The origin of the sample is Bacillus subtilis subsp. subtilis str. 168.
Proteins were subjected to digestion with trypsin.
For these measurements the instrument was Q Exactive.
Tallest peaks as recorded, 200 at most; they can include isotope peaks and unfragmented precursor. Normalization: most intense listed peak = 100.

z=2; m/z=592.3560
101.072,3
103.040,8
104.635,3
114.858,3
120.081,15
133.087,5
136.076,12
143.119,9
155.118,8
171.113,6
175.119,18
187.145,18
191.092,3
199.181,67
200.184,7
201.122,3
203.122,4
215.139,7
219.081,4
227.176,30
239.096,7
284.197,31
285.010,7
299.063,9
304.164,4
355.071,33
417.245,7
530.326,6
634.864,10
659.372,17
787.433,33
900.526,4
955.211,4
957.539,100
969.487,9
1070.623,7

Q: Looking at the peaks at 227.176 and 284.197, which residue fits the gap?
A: The gap comes to 57.021. The residue that fits is glycine (G), residue mass 57.021.

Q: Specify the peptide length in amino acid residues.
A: Length: 10 residues.

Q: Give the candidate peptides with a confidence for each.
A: LLGLQEIIER
Reliability: firm, 99%

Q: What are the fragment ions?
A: y1 +R 175.12, y2 +E 304.16, y3 +I 417.25, y4 +I 530.33, y5 +E 659.37, y6 +Q 787.43, y7 +L 900.53, y8 +G 957.54, y9 +L 1070.62, b2 +LL 227.18, b3 +G 284.20, a2 199.18, int. LG-CO 143.12, int. LG 171.11, immonium Q 101.07, a2 isotope 200.18